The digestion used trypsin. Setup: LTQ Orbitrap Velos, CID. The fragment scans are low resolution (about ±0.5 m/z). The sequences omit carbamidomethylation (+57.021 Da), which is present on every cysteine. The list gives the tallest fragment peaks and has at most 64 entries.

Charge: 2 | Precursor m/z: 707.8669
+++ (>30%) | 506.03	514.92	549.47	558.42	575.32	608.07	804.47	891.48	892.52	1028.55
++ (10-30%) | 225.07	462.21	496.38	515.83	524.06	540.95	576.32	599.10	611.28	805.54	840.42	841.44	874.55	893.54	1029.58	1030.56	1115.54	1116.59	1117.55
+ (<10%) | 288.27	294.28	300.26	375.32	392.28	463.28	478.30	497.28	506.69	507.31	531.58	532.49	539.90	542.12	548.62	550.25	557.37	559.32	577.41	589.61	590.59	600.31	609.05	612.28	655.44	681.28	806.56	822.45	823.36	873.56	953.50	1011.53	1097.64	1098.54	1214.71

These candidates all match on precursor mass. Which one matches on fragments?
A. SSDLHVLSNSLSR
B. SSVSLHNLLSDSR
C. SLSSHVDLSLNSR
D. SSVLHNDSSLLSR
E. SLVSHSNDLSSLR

E
Count the b and y ions that match: 7 for A, 3 for B, 9 for C, 8 for D and 17 for E.

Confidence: 99%
Fragment annotation: 288.27 (y2+ +LR), 375.32 (y3+ +S), 462.21 (y4+ +S), 575.32 (y5+ +L), 804.47 (y7+ +ND), 891.48 (y8+ +S), 1028.55 (y9+ +H), 514.92 (y9++), 1115.54 (y10+ +S), 558.42 (y10++), 1214.71 (y11+ +V), 608.07 (y11++), 300.26 (b3+ +SLV), 611.28 (b6+ +SHS), 840.42 (b8+ +ND), 953.50 (b9+ +L), 557.37 (y5-H2O+), 873.56 (y8-H2O+), 1011.53 (y9-NH3+), 1097.64 (y10-H2O+), 549.47 (y10-H2O++), 822.45 (b8-H2O+), 496.38 (a5+), 463.28 (y4+ isotope), 576.32 (y5+ isotope), 612.28 (b6+ isotope), 805.54 (y7+ isotope), 841.44 (b8+ isotope), 892.52 (y8+ isotope), 1029.58 (y9+ isotope), 1116.59 (y10+ isotope)